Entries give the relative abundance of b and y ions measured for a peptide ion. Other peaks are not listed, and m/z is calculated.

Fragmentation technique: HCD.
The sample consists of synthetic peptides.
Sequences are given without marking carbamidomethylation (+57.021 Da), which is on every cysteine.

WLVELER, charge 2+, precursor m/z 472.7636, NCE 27
175.119 : 50 y1,
300.171 : 240 b2,
304.162 : 40 y2,
399.239 : 20 b3,
417.246 : 100 y3,
528.282 : 40 b4,
546.288 : 260 y4,
645.357 : 999 y5,
758.441 : 280 y6

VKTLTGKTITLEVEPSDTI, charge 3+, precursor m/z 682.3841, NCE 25
132.102 : 619 y1,
228.171 : 160 b2,
233.150 : 549 y2,
329.218 : 40 b3,
348.177 : 40 y3,
415.261 : 10 b8++,
442.302 : 40 b4,
471.803 : 30 b9++,
522.327 : 40 b10++,
532.261 : 300 y5,
543.350 : 60 b5,
578.869 : 100 b11++,
600.372 : 20 b6,
643.390 : 260 b12++,
692.924 : 320 b13++,
728.466 : 30 b7,
757.445 : 999 b14++,
805.972 : 50 b15++,
829.514 : 20 b8,
849.488 : 130 b16++,
907.001 : 709 b17++,
942.598 : 50 b9,
957.525 : 360 b18++,
1043.646 : 20 b10,
1156.730 : 50 b11,
1285.773 : 40 b12,
1384.841 : 60 b13,
1513.884 : 130 b14

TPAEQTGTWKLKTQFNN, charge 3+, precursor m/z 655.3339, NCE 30
133.061 : 599 y1,
199.108 : 577 b2,
247.104 : 355 y2,
270.145 : 266 b3,
394.172 : 178 y3,
399.187 : 133 b4,
496.780 : 89 y8++,
527.246 : 178 b5,
589.819 : 111 y9++,
607.314 : 89 b11++,
623.278 : 89 y5,
668.854 : 44 y11++,
685.315 : 133 b7,
719.378 : 155 y12++,
751.373 : 244 y6,
783.407 : 244 y13++,
785.915 : 111 b14++,
786.363 : 133 b8,
847.928 : 355 y14++,
859.449 : 111 b15++,
864.457 : 400 y7,
883.447 : 999 y15++,
916.471 : 155 b16++,
931.973 : 266 y16++,
972.442 : 67 b9,
992.552 : 155 y8

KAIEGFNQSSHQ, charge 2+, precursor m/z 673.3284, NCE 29
147.076 : 999 y1,
200.139 : 285 b2,
284.135 : 428 y2,
313.223 : 428 b3,
442.266 : 285 b4,
458.199 : 285 y4,
600.294 : 713 b11++,
700.301 : 285 y6,
847.369 : 143 y7,
904.391 : 713 y8,
1033.433 : 571 y9,
1062.521 : 285 b10,
1146.517 : 428 y10,
1199.580 : 285 b11,
1217.555 : 428 y11

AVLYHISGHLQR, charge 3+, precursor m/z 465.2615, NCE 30
171.113 : 340 b2,
175.119 : 100 y1,
277.164 : 60 y4++,
284.197 : 70 b3,
303.178 : 80 y2,
305.675 : 30 y5++,
349.191 : 80 y6++,
405.733 : 120 y7++,
416.262 : 140 y3,
474.262 : 999 y8++,
555.794 : 390 y9++,
584.319 : 20 b5,
610.342 : 170 y5,
612.336 : 470 y10++,
661.870 : 60 y11++,
697.374 : 929 y6,
810.458 : 639 y7,
947.517 : 110 y8

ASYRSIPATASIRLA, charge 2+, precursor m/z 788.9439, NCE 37
159.076 : 50 b2,
359.240 : 50 y3,
474.251 : 60 b9++,
478.241 : 170 b4,
559.356 : 60 y5,
565.273 : 70 b5,
628.378 : 110 y12++,
630.393 : 50 y6,
678.357 : 210 b6,
687.878 : 270 b13++,
709.909 : 60 y13++,
731.441 : 70 y7,
753.425 : 370 y14++,
846.447 : 100 b8,
899.531 : 999 y9,
947.495 : 110 b9,
1012.615 : 120 y10,
1018.532 : 70 b10,
1099.647 : 300 y11,
1105.564 : 180 b11,
1218.648 : 60 b12

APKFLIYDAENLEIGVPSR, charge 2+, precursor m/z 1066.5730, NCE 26
169.097 : 110 b2,
297.192 : 220 b3,
359.204 : 999 y3,
444.261 : 330 b4,
458.272 : 60 y4,
515.294 : 460 y5,
557.345 : 539 b5,
628.378 : 270 y6,
670.429 : 889 b6,
757.420 : 100 y7,
833.492 : 290 b7,
870.504 : 80 y8,
948.519 : 250 b8,
982.528 : 400 y17++,
984.547 : 150 y9,
1019.556 : 130 b9,
1031.054 : 100 y18++,
1113.590 : 180 y10,
1148.599 : 90 b10,
1184.627 : 420 y11,
1262.642 : 40 b11,
1299.654 : 539 y12,
1375.726 : 90 b12,
1462.717 : 929 y13,
1504.768 : 120 b13,
1575.801 : 509 y14,
1617.852 : 180 b14,
1674.874 : 40 b15,
1688.885 : 360 y15,
1773.942 : 320 b16,
1835.954 : 280 y16,
1964.049 : 40 y17

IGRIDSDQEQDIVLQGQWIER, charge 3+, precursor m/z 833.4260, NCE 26
175.119 : 81 y1,
304.162 : 135 y2,
417.246 : 108 y3,
458.735 : 54 y7++,
515.277 : 108 y8++,
555.325 : 27 b5,
571.775 : 81 b10++,
603.325 : 162 y4,
629.289 : 999 b11++,
685.831 : 405 b12++,
731.383 : 81 y5,
735.365 : 324 b13++,
757.384 : 81 b7,
788.405 : 729 y6,
791.907 : 81 b14++,
855.936 : 54 b15++,
884.447 : 54 b16++,
885.442 : 108 b8,
916.464 : 540 y7,
1014.485 : 108 b9,
1029.548 : 486 y8,
1128.616 : 324 y9,
1142.544 : 54 b10,
1257.571 : 162 b11,
1356.727 : 54 y11,
1370.655 : 108 b12,
1469.723 : 54 b13

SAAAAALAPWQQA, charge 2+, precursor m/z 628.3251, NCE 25
218.114 : 290 y2,
301.151 : 280 b4,
346.172 : 150 y3,
372.188 : 330 b5,
443.225 : 380 b6,
556.309 : 380 b7,
627.346 : 460 b8,
629.304 : 999 y5,
700.341 : 669 y6,
884.462 : 130 y8,
955.500 : 130 y9,
1026.537 : 200 y10

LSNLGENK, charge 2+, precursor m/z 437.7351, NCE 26
147.113 : 80 y1,
201.123 : 310 b2,
261.156 : 190 y2,
315.166 : 220 b3,
390.198 : 30 y3,
428.250 : 20 b4,
447.220 : 539 y4,
560.304 : 270 y5,
674.347 : 839 y6,
761.379 : 999 y7

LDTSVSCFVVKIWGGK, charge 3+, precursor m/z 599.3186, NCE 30
147.113 : 100 y1,
204.134 : 40 y2,
229.118 : 579 b2,
261.156 : 190 y3,
330.166 : 90 b3,
447.235 : 250 y4,
560.319 : 150 y5,
597.329 : 190 y10++,
640.845 : 999 y11++,
688.414 : 230 y6,
690.379 : 629 y12++,
733.895 : 629 y13++,
784.419 : 889 y14++,
787.482 : 340 y7,
841.932 : 450 y15++,
886.551 : 160 y8,
1033.619 : 190 y9,
1193.650 : 100 y10,
1280.682 : 210 y11